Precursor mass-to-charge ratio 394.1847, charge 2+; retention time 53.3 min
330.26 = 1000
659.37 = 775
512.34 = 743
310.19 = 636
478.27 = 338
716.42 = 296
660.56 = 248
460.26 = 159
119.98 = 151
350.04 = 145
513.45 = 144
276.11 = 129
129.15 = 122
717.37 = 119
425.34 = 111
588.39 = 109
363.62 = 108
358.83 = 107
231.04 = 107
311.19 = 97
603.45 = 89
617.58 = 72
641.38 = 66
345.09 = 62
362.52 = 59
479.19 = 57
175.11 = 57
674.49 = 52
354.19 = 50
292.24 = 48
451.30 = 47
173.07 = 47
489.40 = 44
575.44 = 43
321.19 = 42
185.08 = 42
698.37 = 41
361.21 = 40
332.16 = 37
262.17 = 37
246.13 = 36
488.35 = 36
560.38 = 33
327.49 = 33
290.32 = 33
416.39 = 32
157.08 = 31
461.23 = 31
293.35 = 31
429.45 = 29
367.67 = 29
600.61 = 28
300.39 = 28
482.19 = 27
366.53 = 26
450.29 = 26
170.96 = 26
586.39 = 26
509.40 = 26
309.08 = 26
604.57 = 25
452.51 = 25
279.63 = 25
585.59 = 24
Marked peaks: 310.19 = y2, 425.34 = y3, 512.34 = y4, 659.37 = y5, 330.26 = y5(2+), 716.42 = y6, 358.83 = y6(2+), 129.15 = b2, 276.11 = b3, 478.27 = b5, 292.24 = y2-H2O, 698.37 = y6-H2O, 460.26 = b5-H2O, 450.29 = a5, 461.23 = b5-H2O iso1, 479.19 = b5 iso1, 513.45 = y4 iso1, 660.56 = y5 iso1, 717.37 = y6 iso1
Top candidate: AGFSDYK 99%
PTMs: none
Formula: C36H50N8O12
Backbone bonds with an ion: 5 of 6
Residues the ladder does not order: Y6-K7

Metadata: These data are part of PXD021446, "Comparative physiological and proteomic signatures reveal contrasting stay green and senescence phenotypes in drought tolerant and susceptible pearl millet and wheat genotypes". The study covers Triticum aestivum and [Pennisetum] glaucum subsp. monodii. Recorded for this sample: extract: total protein, SDS-PAGE pre-fractionated, in-gel tryptic digest. Enzymatic digestion was performed using trypsin. Note that the data were acquired on LTQ Orbitrap Elite with CID fragmentation. Fragment masses are of low resolution, good to about 0.5 m/z.